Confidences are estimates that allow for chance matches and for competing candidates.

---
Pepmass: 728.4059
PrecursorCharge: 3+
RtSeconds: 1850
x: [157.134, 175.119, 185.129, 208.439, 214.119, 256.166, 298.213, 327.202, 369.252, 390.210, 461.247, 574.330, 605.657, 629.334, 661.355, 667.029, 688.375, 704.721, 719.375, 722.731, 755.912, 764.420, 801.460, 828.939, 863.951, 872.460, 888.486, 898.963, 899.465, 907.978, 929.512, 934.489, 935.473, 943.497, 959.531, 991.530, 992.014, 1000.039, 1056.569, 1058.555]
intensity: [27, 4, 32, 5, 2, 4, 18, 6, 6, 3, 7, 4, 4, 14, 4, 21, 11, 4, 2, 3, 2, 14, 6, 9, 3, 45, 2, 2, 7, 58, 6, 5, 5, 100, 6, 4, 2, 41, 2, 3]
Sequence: ALIAASEGRKQEQINLASGAR
ID confidence: 0.99
Other contenders: -
Mods: none
Elemental formula: C91H159N31O31
Theoretical neutral mass: 2182.1818 Da
Matched intensity: 92%
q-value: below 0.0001
Precursor neutral mass: 2182.196 Da
Order not fixed by the main ion series: G8-Q11, S18-A20
Fragment ions: [(157.134, "a2"), (175.119, "y1"), (185.129, "b2"), (256.166, "internal-IAA"), (298.213, "b3"), (369.252, "b4"), (390.210, "y4"), (461.247, "y5"), (574.330, "y6"), (629.334, "y18^3+"), (667.029, "y19^3+"), (688.375, "y7"), (704.721, "y20^3+"), (722.731, "p-NH3^3+"), (755.912, "y14-NH3^2+"), (764.420, "y14^2+"), (801.460, "y8"), (828.939, "y15^2+"), (863.951, "y16-NH3^2+"), (872.460, "y16^2+"), (888.486, "b17-H2O^2+"), (899.465, "y17-NH3^2+"), (907.978, "y17^2+"), (929.512, "y9"), (934.489, "y18-H2O^2+"), (943.497, "y18^2+"), (991.530, "y19-NH3^2+"), (1000.039, "y19^2+"), (1058.555, "y10")]

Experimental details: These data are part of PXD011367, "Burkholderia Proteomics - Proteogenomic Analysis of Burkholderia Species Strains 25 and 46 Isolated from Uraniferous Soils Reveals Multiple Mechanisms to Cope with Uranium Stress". The sample was obtained from Burkholderia sp. H5.7(2011). Recorded for this sample: strain: SRS-46; genome: SAMN08567954; material: cells; treatment: uranyl nitrate; dose: 1000 µM uranium; time: 1 day; medium: 4 M medium with 0.04% yeast extract. Peptides were produced with trypsin as the protease. The instrument was Q Exactive.